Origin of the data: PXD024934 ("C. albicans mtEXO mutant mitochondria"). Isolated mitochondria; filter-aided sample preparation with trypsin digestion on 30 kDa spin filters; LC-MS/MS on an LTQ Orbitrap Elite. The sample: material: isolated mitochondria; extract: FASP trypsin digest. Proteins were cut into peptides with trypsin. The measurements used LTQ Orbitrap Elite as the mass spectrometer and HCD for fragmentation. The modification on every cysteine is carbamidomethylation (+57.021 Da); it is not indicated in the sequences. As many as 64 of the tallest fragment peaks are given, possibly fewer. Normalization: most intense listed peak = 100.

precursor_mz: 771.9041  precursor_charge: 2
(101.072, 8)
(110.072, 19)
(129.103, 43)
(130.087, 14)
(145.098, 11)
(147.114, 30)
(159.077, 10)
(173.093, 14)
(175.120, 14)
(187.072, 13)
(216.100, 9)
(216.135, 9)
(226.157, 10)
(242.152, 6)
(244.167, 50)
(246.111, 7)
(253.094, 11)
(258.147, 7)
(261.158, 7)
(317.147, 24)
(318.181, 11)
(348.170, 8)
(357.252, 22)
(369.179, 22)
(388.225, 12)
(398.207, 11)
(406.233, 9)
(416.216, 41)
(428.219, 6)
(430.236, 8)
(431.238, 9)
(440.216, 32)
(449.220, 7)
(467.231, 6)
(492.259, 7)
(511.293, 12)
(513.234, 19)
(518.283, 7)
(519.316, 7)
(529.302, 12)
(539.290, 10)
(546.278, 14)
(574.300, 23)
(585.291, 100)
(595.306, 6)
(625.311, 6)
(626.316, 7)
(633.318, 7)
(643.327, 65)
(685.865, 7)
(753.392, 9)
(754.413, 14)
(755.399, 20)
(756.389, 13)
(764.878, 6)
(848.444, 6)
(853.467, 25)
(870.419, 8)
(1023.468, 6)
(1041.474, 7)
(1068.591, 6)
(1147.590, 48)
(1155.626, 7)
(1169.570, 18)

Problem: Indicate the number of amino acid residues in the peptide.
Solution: 16 residues.

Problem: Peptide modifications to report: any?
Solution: Negative.

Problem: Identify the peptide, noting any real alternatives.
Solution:
- TASQSSKPLPPMGGGK	confident, 99%

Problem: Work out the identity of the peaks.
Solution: 101.07 imm. Q; 129.10 y1-H2O; 130.09 y1-NH3; 145.10 a2; 147.11 y1; 173.09 b2; 261.16 y3; 318.18 y4; 449.22 y5; 539.29 b11-NH3++; 546.28 y6; 633.32 b13-NH3++; 643.33 y7; 685.87 y14++; 853.47 y9; 1068.59 y11; 1155.63 y12

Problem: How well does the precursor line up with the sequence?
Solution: A theoretical m/z of 771.9009 puts the error at +4.2 ppm.